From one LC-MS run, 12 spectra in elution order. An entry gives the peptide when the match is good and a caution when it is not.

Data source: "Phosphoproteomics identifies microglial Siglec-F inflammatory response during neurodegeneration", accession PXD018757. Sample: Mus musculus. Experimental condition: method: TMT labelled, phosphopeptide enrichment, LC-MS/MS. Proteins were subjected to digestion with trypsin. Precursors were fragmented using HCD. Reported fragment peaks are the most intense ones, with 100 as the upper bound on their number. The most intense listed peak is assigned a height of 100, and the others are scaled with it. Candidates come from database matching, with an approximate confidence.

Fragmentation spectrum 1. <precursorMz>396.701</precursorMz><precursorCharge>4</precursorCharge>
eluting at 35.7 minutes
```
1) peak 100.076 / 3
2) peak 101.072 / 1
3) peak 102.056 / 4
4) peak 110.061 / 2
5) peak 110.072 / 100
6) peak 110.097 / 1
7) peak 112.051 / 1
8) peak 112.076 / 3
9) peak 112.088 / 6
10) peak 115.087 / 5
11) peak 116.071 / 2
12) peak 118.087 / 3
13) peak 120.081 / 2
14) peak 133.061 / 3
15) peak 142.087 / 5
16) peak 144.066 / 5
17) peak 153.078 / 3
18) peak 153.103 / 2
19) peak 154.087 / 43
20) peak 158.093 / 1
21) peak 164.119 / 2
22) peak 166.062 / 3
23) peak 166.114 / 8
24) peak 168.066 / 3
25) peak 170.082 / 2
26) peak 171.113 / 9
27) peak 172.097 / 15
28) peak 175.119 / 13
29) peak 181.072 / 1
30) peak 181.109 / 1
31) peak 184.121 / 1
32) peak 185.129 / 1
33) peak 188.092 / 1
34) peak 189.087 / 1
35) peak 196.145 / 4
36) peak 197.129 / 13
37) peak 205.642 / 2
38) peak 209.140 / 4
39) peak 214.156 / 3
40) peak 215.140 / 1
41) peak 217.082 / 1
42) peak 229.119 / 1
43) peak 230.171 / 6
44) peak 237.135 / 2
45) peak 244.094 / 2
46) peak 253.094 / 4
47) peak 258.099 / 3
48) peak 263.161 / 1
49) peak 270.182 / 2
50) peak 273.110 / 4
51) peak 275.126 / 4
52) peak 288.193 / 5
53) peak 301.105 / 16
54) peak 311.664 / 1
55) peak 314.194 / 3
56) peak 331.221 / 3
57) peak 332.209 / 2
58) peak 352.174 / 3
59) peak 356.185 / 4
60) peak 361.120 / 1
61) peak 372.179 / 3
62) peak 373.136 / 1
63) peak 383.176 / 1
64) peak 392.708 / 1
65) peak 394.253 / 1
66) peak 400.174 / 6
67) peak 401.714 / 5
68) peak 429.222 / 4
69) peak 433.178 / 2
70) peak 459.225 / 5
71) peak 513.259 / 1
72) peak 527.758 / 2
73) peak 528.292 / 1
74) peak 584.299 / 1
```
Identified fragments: no assignments
Ranked matches: not identified

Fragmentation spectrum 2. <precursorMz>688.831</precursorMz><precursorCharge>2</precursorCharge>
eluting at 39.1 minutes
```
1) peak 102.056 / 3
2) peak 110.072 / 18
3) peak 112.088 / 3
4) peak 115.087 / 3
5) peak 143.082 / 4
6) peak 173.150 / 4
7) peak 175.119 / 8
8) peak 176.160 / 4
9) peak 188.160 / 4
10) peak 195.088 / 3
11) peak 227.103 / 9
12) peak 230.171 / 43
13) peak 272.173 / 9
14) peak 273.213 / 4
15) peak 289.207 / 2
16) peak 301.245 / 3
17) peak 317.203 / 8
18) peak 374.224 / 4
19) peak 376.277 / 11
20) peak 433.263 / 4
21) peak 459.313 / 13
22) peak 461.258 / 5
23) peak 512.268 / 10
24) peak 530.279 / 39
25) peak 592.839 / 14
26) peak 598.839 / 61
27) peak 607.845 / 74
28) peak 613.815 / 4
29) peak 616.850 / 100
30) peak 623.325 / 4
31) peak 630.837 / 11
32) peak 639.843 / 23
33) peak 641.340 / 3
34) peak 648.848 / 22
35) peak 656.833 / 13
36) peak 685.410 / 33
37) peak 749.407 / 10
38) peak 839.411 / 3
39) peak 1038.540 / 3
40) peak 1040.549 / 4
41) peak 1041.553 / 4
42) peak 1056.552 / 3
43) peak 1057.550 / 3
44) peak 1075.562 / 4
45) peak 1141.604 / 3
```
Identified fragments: 230.171 -> whole tag, 530.279 -> b4-H3PO4, 685.410 -> y4-CH4SO, 639.843 -> precursor-H3PO4++, 656.833 -> precursor-CH4SO++, 459.313 -> y2-CH4SO, 376.277 -> y1, 749.407 -> y4, 317.203 -> b1, 461.258 -> b3, 374.224 -> b2, 433.263 -> a3, 102.056 -> immonium E, 289.207 -> a1
Ranked matches:
  [+229.1629]-SGSS[+79.9663]PEM[+15.9949]K[+229.1629]: 0.65
  anything else: 0.35

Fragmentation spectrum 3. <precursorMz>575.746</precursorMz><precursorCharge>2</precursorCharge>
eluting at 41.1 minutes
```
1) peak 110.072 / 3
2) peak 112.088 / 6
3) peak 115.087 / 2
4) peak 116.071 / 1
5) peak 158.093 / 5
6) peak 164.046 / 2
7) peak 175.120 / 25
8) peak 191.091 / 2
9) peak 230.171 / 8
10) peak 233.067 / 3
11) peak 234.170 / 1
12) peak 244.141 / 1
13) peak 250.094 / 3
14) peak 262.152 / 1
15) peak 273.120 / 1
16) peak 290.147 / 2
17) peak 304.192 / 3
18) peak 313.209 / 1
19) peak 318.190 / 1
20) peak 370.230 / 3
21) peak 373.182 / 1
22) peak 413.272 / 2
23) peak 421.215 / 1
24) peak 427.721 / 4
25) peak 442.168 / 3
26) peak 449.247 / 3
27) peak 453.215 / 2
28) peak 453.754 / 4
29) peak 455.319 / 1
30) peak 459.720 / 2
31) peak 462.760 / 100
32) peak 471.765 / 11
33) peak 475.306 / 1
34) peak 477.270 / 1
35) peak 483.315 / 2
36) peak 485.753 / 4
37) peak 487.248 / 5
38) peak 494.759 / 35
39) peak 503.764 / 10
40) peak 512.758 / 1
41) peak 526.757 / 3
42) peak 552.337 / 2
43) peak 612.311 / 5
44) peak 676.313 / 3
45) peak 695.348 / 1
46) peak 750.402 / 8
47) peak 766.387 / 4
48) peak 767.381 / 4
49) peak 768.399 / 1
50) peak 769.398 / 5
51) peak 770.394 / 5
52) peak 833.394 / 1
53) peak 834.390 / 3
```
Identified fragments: no assignments
Ranked matches: none found

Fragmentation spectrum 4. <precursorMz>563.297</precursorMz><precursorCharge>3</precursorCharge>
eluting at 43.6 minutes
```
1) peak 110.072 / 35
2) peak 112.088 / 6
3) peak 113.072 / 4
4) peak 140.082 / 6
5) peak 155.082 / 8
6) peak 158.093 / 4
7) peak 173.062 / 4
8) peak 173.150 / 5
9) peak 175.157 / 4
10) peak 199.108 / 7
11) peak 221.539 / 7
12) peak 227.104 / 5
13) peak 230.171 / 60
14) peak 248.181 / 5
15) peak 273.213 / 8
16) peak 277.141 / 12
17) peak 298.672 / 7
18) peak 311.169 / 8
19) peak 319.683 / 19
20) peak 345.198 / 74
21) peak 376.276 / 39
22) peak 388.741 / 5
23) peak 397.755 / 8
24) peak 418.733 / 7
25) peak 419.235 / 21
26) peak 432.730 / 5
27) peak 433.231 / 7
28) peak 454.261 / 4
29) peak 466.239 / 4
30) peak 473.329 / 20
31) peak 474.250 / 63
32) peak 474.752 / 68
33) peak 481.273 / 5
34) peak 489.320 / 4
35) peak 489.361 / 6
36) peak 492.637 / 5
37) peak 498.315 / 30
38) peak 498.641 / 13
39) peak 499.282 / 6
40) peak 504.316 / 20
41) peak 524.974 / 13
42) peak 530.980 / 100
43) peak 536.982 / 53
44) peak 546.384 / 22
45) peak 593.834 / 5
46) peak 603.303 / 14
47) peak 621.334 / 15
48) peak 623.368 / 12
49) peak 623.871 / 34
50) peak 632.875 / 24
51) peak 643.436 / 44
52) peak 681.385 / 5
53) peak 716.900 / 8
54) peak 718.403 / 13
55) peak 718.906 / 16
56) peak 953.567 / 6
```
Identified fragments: 345.198 -> b1, 474.752 -> b6-H3PO4++ M+1, 474.250 -> b6-H3PO4++, 230.171 -> whole tag, 643.436 -> y4, 376.276 -> y1, 110.072 -> immonium H, 546.384 -> y3, 319.683 -> b3++, 621.334 -> b3-NH3, 623.368 -> y9-H3PO4++, 311.169 -> b3-NH3++, 489.361 -> y2, 112.088 -> immonium R-NH3, 432.730 -> b5++, 454.261 -> a2
Ranked matches:
  [+229.1629]-DHRPET[+79.9663]PGIK[+229.1629]: 0.80
  anything else: 0.20

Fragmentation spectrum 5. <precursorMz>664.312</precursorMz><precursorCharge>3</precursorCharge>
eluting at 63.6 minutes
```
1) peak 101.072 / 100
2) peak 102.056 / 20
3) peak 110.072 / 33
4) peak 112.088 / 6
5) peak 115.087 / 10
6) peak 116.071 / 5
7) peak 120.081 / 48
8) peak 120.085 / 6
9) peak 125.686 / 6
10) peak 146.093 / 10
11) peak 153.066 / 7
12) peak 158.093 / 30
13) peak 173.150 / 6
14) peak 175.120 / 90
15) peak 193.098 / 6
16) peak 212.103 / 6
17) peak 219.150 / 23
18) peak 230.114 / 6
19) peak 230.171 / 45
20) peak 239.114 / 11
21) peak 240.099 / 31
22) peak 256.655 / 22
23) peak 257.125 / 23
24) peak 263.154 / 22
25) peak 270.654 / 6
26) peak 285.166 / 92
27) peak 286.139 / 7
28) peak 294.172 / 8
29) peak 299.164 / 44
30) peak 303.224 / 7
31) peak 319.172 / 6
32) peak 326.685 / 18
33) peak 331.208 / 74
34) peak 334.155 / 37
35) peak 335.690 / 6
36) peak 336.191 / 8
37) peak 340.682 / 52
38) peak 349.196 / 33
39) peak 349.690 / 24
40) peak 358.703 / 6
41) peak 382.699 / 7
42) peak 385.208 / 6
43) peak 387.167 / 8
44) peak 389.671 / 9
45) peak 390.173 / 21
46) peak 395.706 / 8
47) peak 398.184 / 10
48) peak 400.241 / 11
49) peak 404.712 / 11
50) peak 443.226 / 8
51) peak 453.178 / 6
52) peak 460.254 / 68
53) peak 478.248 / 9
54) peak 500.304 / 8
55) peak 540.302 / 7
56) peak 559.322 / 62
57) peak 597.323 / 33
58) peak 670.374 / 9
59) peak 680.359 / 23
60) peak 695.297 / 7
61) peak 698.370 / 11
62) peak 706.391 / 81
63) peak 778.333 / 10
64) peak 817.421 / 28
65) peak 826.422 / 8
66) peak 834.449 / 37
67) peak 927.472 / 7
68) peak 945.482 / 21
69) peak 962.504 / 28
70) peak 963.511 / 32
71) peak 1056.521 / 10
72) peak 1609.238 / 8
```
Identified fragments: no assignments
Ranked matches: unidentified

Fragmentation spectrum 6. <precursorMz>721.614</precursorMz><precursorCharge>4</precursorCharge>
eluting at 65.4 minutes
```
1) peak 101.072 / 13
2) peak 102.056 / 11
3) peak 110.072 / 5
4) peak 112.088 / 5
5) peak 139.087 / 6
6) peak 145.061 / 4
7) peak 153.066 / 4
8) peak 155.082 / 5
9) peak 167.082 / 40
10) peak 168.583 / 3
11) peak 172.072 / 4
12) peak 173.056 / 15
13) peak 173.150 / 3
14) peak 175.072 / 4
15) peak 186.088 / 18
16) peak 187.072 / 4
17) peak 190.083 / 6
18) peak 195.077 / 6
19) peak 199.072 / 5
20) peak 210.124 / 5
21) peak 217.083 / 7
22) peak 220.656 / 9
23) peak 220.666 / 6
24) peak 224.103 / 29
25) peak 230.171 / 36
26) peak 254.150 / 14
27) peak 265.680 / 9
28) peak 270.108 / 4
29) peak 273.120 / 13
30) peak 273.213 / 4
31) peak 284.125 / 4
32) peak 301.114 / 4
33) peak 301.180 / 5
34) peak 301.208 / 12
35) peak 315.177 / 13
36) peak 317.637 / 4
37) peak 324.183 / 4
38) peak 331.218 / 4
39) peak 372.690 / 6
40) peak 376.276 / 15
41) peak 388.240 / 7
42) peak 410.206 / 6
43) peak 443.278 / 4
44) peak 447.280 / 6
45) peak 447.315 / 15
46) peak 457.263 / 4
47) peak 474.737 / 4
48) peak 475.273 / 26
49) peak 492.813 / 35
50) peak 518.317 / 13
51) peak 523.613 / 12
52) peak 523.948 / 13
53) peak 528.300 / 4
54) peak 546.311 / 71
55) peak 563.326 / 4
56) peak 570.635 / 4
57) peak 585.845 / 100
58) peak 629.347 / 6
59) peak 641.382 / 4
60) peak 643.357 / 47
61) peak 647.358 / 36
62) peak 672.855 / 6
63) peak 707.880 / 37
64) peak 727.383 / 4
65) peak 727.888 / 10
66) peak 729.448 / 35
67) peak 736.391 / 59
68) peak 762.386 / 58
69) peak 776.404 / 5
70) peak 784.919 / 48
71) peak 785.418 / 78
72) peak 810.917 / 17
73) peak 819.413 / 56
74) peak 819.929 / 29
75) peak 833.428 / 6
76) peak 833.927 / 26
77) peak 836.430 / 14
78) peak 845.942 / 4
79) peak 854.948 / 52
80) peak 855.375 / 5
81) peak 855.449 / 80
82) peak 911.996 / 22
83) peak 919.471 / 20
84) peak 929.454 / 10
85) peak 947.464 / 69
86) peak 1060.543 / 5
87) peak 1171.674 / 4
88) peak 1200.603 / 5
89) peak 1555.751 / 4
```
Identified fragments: 546.311 -> b4, 643.357 -> y7, 230.171 -> whole tag, 475.273 -> b3, 518.317 -> a4, 301.208 -> b1, 102.056 -> immonium E, 388.240 -> b2, 447.280 -> a3, 110.072 -> immonium H, 112.088 -> immonium R-NH3, 641.382 -> b5-H2O, 528.300 -> b4-H2O, 457.263 -> b3-H2O, 273.213 -> a1
Ranked matches:
  [+229.1629]-ASSAISSDPHFEEPGPM[+15.9949]VRGVGGTPR: 0.40
  anything else: 0.60

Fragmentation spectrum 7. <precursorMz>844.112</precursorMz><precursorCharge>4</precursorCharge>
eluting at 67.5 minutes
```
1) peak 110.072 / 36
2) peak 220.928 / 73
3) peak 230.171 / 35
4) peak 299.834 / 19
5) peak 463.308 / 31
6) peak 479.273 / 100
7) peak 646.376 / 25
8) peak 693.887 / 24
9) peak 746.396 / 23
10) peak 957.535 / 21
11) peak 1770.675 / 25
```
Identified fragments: no assignments
Ranked matches: none found

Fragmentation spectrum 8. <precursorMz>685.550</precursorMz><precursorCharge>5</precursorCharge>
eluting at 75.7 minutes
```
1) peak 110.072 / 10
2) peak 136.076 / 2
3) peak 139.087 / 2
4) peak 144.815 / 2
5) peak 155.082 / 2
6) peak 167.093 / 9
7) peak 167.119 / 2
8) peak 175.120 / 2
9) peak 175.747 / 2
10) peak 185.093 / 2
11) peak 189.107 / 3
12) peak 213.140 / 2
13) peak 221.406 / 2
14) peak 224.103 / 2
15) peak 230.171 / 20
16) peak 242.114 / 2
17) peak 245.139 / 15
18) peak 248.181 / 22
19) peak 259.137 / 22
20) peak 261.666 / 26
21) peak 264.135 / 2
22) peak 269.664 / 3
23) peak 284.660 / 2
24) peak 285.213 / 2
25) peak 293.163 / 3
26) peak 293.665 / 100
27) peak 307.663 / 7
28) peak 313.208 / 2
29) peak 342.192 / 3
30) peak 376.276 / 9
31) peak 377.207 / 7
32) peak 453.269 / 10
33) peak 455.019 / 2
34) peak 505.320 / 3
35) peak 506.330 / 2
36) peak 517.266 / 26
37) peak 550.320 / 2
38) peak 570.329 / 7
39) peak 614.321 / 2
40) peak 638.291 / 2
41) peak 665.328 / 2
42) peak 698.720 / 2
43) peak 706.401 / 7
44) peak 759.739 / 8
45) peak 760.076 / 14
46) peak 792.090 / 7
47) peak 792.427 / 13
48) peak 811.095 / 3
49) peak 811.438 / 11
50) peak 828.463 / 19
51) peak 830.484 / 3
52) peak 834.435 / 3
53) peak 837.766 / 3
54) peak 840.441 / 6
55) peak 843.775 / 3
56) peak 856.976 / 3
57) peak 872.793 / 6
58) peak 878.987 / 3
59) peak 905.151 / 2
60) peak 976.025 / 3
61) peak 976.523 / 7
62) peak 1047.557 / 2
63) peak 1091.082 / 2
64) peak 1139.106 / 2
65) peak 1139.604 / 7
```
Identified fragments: no assignments
Ranked matches: none found

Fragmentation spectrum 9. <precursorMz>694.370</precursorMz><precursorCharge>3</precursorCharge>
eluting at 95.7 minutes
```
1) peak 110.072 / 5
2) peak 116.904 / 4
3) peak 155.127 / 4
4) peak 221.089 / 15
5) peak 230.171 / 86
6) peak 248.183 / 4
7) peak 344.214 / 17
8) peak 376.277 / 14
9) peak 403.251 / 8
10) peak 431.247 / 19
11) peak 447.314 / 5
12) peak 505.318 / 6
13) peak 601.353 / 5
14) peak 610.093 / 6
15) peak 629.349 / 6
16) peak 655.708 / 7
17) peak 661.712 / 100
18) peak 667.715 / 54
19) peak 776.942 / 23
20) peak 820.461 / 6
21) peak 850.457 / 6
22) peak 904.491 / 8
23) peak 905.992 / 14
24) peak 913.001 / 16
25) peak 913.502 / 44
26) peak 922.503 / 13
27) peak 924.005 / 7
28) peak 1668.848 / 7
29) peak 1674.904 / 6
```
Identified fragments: no assignments
Ranked matches: unidentified

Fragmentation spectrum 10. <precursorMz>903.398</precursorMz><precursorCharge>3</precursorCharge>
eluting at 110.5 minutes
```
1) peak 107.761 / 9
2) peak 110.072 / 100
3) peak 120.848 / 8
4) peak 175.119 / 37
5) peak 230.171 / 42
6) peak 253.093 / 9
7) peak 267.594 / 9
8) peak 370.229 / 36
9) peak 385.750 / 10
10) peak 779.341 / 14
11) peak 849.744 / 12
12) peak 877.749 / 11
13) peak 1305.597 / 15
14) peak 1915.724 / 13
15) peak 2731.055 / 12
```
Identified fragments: no assignments
Ranked matches: not identified

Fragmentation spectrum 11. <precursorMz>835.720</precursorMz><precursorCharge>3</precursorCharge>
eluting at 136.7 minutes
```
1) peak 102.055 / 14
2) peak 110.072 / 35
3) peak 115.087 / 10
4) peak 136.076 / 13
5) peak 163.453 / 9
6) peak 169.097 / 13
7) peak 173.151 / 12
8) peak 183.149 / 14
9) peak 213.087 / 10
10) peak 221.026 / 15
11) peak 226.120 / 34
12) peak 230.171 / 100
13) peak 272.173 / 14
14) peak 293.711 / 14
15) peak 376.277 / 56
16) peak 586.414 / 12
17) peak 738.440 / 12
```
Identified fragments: no assignments
Ranked matches: unknown

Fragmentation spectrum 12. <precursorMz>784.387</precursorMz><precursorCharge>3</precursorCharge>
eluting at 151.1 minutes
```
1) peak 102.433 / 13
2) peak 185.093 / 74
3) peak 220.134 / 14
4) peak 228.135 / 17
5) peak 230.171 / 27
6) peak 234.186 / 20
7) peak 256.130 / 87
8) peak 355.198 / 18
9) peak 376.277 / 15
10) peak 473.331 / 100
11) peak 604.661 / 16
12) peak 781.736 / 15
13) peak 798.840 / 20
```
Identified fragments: 256.130 -> b3, 185.093 -> b2, 230.171 -> whole tag, 355.198 -> b4, 228.135 -> a3, 376.277 -> y1
Ranked matches:
  [+42.0106]-AAAVRQDLAQLM[+15.9949]NSSGS[+79.9663]HK[+229.1629]: 0.20
  [+42.0106]-AAAVRQDLAQLM[+15.9949]NSS[+79.9663]GSHK[+229.1629]: 0.20
  [+42.0106]-AAAVRQDLAQLM[+15.9949]NS[+79.9663]SGSHK[+229.1629]: 0.20
  anything else: 0.40
Localization is not certain.